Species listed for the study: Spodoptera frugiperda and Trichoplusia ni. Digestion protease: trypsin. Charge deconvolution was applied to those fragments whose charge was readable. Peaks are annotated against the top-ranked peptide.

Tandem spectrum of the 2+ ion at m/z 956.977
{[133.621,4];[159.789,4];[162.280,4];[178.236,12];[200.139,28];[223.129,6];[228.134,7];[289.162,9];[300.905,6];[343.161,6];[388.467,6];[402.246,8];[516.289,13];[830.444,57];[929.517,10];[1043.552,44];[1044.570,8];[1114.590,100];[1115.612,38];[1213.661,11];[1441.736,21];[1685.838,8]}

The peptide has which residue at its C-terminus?
Arginine, i.e. R.

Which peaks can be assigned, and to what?
y2 +NR 289.16
y3 +I 402.25
y4 +N 516.29
y7 +SNI 830.44
y8 +V 929.52
y9 +N 1043.55
y10 +A 1114.59
y11 +V 1213.66
y13 +NN 1441.74
y15 +DE 1685.84
b2 +NI 228.13
b3 +D 343.16
a2 200.14

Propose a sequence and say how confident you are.
NIDENNVANVSNININR
Confidence: near certain, 99%

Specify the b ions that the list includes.
b2 and b3.